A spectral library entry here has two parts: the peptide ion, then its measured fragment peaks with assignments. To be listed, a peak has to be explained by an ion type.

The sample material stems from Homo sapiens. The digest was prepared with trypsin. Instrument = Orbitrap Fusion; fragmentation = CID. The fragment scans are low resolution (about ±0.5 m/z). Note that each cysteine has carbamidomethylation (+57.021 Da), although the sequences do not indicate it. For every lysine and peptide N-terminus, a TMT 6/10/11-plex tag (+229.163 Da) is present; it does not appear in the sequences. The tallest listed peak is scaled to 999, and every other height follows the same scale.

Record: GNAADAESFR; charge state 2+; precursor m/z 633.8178
392.25 41 y3-17
401.26 60 b2
409.19 230 y3
410.20 43 y3 iso1
472.33 63 b3
543.37 77 b4
591.18 51 y5-18
609.25 895 y5
610.28 118 y5 iso1
624.98 581 parent-18^2
658.36 999 b5
724.40 51 y6
729.38 110 b6
778.28 41 y7-17
858.25 268 b7
859.25 43 b7 iso1
866.37 46 y8
Chance of being right: 0.99